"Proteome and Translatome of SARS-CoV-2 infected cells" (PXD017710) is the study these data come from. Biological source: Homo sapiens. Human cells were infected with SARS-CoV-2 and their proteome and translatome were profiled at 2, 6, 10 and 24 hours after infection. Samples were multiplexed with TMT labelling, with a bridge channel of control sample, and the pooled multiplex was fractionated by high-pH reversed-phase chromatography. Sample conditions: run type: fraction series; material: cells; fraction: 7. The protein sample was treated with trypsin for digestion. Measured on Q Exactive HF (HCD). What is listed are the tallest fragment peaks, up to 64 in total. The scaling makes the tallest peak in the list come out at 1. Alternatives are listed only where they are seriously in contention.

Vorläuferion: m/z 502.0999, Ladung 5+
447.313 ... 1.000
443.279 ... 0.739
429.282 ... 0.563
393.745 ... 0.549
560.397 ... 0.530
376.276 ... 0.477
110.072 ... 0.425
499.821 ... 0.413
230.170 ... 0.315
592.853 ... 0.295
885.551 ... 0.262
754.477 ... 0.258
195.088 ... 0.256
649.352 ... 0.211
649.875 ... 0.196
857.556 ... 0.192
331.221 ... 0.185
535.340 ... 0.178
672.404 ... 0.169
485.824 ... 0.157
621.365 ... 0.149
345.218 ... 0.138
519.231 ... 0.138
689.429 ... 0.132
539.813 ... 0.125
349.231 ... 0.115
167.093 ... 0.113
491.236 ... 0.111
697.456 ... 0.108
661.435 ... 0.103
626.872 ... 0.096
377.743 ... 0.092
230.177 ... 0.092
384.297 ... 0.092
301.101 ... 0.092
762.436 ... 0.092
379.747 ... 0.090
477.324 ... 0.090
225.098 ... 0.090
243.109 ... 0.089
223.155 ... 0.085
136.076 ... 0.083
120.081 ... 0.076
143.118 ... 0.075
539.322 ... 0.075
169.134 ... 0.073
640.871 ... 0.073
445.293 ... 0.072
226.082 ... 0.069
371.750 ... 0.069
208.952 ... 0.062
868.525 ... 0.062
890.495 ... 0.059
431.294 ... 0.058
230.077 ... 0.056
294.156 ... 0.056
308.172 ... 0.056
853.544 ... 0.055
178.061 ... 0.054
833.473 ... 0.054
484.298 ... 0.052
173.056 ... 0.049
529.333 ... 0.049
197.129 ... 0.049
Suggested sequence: [TMT6plex]-RFGVPVIADGGIQNVGHIAK[TMT6plex] (confidence 99%)
Modified residues: a TMT 6/10/11-plex tag on the N-terminus and a TMT 6/10/11-plex tag on K20
Elemental formula: C108[13C]8H190N30[15N]2O29
Precursor error: +1.8 ppm
Bond coverage: 15 of 19
Organism: Homo sapiens
Order not fixed by the main ion series: R1-V4, I12-Q13
Explained peaks: 376.276 = y1 | 447.313 = y2 | 560.397 = y3 | 697.456 = y4 | 349.231 = y4^2 | 754.477 = y5 | 377.743 = y5^2 | 853.544 = y6 | 484.298 = y7^2 | 689.429 = b4 | 345.218 = b4^2 | 393.745 = b5^2 | 885.551 = b6 | 443.279 = b6^2 | 499.821 = b7^2 | 535.340 = b8^2 | 592.853 = b9^2 | 621.365 = b10^2 | 649.875 = b11^2 | 539.813 = y8-NH3^2 | 672.404 = b4-NH3 | 868.525 = b6-NH3 | 640.871 = b11-H2O^2 | 661.435 = a4 | 857.556 = a6 | 167.093 = GH-CO internal | 169.134 = VP-CO internal | 173.056 = DG internal | 195.088 = GH internal | 197.129 = VP internal | 230.077 = DGG internal | 243.109 = QN internal | 294.156 = VGH internal | 308.172 = GHI internal | 110.072 = imm. H | 120.081 = imm. F | 230.170 = cleaved tag